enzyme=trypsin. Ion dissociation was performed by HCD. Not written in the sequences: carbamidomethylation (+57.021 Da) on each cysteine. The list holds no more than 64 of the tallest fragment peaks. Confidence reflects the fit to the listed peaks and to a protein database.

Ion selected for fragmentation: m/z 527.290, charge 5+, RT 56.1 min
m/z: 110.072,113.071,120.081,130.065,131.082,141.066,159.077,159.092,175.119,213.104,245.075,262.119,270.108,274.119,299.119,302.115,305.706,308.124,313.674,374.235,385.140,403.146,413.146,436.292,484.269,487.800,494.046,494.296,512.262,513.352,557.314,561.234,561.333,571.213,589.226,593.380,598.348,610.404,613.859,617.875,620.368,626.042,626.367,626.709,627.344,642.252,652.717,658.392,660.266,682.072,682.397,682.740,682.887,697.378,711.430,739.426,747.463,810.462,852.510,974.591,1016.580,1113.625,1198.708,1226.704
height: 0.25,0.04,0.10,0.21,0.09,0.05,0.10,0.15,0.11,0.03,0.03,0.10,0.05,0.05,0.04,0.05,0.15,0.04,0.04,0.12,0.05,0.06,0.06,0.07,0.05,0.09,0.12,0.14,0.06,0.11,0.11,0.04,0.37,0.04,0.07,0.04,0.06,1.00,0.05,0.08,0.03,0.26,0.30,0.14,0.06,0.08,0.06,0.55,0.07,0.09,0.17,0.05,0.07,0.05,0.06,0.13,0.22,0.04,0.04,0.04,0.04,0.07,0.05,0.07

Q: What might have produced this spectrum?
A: GTEDWAPPRFQIIFNIHPPLKR
Match confidence: firm

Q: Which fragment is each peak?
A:
110.072 → imm(H)
120.081 → imm(F)
131.082 → a2+
141.066 → b2-H2O+
159.077 → b2+
159.092 → imm(W)
175.119 → y1+
262.119 → int(FN)
270.108 → b3-H2O+
274.119 → int(DW-CO)
302.115 → int(DW)
305.706 → y5++
374.235 → y6++
385.140 → b4-H2O+
403.146 → b4+
436.292 → int(PPLK)
487.800 → y8++
512.262 → int(FNIH)
513.352 → y4+
561.234 → a5+
561.333 → y9++
571.213 → b5-H2O+
589.226 → b5+
593.380 → y5-NH3+
610.404 → y5+
617.875 → y10++
626.042 → y15+++
642.252 → b6-H2O+
658.392 → y16+++
660.266 → b6+
682.072 → y17+++
739.426 → int(PPRFQI)
747.463 → y6+
974.591 → y8+

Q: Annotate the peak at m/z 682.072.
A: The ion observed at m/z 682.072 is y17+++. It represents the last 17 residues (APPRFQIIFNIHPPLKR), charge 3+.

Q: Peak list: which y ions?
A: y1, y4, y5, y6, y8, y9, y10, y15, y16 and y17.

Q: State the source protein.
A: Protein associated with UVRAG as autophagy enhancer (RUBCNL, Q9H714), residues 402 to 423.